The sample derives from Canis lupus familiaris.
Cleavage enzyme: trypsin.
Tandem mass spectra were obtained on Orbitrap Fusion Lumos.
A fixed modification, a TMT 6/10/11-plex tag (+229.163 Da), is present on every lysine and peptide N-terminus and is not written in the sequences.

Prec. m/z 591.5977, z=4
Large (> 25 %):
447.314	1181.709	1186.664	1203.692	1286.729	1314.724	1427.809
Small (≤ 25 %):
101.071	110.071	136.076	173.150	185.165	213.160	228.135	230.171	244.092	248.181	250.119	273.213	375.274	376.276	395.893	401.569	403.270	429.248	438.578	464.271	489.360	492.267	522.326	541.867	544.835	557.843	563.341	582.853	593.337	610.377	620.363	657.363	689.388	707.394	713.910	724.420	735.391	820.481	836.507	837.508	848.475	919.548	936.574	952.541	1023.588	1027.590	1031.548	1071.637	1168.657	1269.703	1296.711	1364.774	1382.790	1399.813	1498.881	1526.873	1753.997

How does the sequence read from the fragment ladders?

Precursor: m/z 591.5977; charge: 4+; neutral mass: 2362.362 Da.

y series, C-terminal residue first, counted from water plus a proton (19.018):
y1 376.276: +357.258 = K(+229.16)
y2 447.314: +71.038 = A
y3 610.377: +163.063 = Y
y4 724.420: +114.043 = N
y5 837.508: +113.088 = L/I
y6 936.574: +99.066 = V
MH+ - last y ion: 1426.79 = a gap of unknown composition

The b series goes from the N-terminus, and its starting value is a proton (1.007):
b 1071.637: +1070.630 = a gap of unknown composition
b 1186.664: +115.027 = D
b 1314.724: +128.060 = Q
b 1427.809: +113.085 = L/I
b 1526.873: +99.064 = V
b 1753.997: +227.124 = maybe A + R, or L/I + N, or Q + V; order not shown
Gap between the last b ion and the whole peptide (MH+, less water): 591.36 = a gap of unknown composition

Result: <1070.630>DQLVLNYAK, incomplete where a mass is shown. Any L could be I.

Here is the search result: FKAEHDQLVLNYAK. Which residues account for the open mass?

1070.630 Da is (+229.16)-FK(+229.16)AEH, whose residues add up to 1070.628.
The whole peptide comes to 2362.362 Da, against 2362.362 measured.

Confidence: 0.99
Labelled peaks:
| m/z | ion |
|---|---|
| 101.071 | imm. Q |
| 110.071 | imm. H |
| 136.076 | imm. Y |
| 185.165 | LV-CO internal |
| 213.160 | LV internal |
| 228.135 | LN internal |
| 230.171 | intact tag |
| 244.092 | DQ internal |
| 376.276 | y1 |
| 403.270 | b3^2 |
| 447.314 | y2 |
| 610.377 | y3 |
| 707.394 | y4-NH3 |
| 724.420 | y4 |
| 820.481 | b10^2 |
| 837.508 | y5 |
| 919.548 | y6-NH3 |
| 936.574 | y6 |
| 1071.637 | b5 |
| 1168.657 | b6-H2O |
| 1186.664 | b6 |
| 1286.729 | a7 |
| 1296.711 | b7-H2O |
| 1314.724 | b7 |
| 1399.813 | a8 |
| 1427.809 | b8 |
| 1498.881 | a9 |
| 1526.873 | b9 |
| 1753.997 | b11 |